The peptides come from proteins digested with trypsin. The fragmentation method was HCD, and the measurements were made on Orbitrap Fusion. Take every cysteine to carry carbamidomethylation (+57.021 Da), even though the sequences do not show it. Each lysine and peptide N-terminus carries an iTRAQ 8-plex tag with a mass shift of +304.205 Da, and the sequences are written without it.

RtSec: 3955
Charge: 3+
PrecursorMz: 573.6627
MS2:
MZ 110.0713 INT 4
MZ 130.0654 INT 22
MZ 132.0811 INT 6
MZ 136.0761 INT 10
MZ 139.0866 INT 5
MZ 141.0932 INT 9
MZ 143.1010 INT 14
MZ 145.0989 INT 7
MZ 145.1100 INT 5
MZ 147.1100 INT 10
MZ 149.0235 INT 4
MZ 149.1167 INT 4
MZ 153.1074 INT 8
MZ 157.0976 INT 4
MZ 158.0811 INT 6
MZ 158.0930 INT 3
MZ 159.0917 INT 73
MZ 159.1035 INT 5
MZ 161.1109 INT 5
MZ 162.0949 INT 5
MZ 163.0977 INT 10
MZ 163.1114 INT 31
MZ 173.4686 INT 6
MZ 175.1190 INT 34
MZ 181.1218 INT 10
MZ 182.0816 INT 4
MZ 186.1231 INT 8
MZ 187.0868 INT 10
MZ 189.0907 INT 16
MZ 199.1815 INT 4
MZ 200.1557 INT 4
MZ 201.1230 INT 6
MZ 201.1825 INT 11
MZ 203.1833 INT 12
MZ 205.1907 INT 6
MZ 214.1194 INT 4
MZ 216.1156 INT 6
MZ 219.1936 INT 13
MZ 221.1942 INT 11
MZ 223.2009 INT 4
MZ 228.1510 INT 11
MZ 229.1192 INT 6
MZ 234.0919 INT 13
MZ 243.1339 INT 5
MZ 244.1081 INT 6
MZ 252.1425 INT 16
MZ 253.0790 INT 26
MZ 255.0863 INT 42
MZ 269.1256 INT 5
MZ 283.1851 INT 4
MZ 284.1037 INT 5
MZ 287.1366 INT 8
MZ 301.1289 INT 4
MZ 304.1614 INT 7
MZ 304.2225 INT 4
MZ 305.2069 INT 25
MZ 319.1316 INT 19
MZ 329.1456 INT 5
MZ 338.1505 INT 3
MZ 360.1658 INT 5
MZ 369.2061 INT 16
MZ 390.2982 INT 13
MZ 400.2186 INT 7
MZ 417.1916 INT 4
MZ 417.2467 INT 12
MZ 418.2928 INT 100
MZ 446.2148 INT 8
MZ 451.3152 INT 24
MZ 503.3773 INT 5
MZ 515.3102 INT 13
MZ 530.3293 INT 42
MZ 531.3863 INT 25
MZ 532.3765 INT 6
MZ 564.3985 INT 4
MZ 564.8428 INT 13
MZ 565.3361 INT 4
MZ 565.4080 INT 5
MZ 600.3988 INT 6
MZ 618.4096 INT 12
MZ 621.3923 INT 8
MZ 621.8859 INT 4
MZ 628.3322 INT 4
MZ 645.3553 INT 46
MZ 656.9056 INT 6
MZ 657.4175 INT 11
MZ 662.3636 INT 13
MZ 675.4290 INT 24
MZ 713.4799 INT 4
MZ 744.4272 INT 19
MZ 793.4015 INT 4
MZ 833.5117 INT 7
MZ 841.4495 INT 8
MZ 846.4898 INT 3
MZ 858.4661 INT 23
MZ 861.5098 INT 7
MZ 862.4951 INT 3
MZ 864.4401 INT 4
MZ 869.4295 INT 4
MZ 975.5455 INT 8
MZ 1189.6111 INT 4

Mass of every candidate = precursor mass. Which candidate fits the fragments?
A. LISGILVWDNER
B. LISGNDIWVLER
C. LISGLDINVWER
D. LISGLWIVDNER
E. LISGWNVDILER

The answer is E. Matched fragment ions of the b and y series: 7 for A, 7 for B, 6 for C, 6 for D and 13 for E.

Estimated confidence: 0.99
Annotated peaks:
158.0930 y1-NH3
159.0917 Imm-W
175.1190 y1
186.1231 int(NV-CO)
201.1230 int(IS)
214.1194 int(NV)
229.1192 int(DI)
243.1339 int(LE)
244.1081 int(GW)
287.1366 y2-NH3
301.1289 int(WN)
304.1614 y2
329.1456 int(NVD)
390.2982 a1
400.2186 y3-NH3
417.2467 y3
418.2928 b1
503.3773 a2
530.3293 y4
531.3863 b2
600.3988 b3-H2O
618.4096 b3
628.3322 y5-NH3
645.3553 y5
657.4175 b4-H2O
675.4290 b4
744.4272 y6
833.5117 a5
841.4495 y7-NH3
858.4661 y7
861.5098 b5
975.5455 b6